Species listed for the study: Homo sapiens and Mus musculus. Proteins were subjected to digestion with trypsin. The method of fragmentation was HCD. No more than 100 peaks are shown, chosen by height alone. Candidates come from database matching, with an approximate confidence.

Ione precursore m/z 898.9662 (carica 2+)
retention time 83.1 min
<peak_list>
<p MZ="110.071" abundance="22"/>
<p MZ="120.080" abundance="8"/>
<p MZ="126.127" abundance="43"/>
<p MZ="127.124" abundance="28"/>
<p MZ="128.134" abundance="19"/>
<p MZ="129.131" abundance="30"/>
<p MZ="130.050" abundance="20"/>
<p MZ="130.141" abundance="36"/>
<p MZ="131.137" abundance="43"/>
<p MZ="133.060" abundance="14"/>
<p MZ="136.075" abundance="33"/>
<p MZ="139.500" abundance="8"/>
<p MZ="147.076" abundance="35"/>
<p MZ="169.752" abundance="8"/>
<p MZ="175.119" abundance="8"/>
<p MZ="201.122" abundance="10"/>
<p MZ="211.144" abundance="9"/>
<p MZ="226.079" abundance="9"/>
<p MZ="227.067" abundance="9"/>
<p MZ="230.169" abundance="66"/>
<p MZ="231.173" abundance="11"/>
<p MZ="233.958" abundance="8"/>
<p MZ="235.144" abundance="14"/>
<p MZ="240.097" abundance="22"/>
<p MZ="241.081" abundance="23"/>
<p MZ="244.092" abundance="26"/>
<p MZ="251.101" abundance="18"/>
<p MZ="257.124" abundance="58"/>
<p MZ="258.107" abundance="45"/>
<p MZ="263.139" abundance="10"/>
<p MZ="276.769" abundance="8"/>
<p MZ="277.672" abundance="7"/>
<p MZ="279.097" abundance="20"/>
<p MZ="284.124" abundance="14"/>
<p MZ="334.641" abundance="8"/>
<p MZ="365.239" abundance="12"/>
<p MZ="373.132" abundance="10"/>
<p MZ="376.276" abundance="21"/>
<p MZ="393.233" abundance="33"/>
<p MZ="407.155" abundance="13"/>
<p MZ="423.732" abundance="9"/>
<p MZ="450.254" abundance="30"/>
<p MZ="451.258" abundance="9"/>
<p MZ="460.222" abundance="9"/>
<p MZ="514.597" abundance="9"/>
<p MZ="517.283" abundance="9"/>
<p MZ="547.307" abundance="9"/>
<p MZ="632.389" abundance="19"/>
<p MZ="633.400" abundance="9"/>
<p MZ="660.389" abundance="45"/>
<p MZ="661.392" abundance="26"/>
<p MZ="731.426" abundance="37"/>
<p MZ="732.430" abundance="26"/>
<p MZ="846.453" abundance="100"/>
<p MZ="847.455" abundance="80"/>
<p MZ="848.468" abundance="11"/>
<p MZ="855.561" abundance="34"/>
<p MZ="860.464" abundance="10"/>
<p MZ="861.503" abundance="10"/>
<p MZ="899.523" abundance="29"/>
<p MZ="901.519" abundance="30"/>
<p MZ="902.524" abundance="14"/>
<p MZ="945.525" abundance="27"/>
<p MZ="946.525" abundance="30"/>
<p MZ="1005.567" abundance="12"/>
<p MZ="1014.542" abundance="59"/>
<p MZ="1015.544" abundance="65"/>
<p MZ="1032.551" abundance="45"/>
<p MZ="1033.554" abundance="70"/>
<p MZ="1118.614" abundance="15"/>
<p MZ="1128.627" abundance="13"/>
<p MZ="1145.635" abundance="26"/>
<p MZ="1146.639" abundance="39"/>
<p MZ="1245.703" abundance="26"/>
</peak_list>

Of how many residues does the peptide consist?
14 residues long.

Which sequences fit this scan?
[+229.1629]-YGPIADVSIVYDQQ
Probability correct: 99%
Alternative assignments: n/a

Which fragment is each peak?
126.127: tag reporter, 127.124: tag reporter, 128.134: tag reporter, 129.131: tag reporter, 130.141: tag reporter, 131.137: tag reporter, 136.075: immonium Y, 147.076: y1, 230.169: tag ion, 231.173: tag ion 13C, 257.124: y2-H2O, 258.107: y2-NH3, 365.239: a1, 373.132: y3-NH3, 393.233: b1, 407.155: internal YDQ, 450.254: b2, 451.258: b2 13C, 547.307: b3, 660.389: b4, 661.392: b4 13C, 731.426: b5, 732.430: b5 13C, 846.453: b6, 847.455: b6 13C, 945.525: b7, 946.525: b7 13C, 1014.542: b8-H2O, 1015.544: b8-H2O 13C, 1032.551: b8, 1145.635: b9

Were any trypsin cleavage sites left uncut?
No missed sites.

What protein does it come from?
Transformer-2 protein homolog beta (TRA2B, P62995, Homo sapiens), residues 141 to 154.

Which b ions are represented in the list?
b1, b2, b3, b4, b5, b6, b7, b8 and b9.

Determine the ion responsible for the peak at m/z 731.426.
Assignment for m/z 731.426: b5, i.e. the first 5 residues (YGPIA), charge 1+.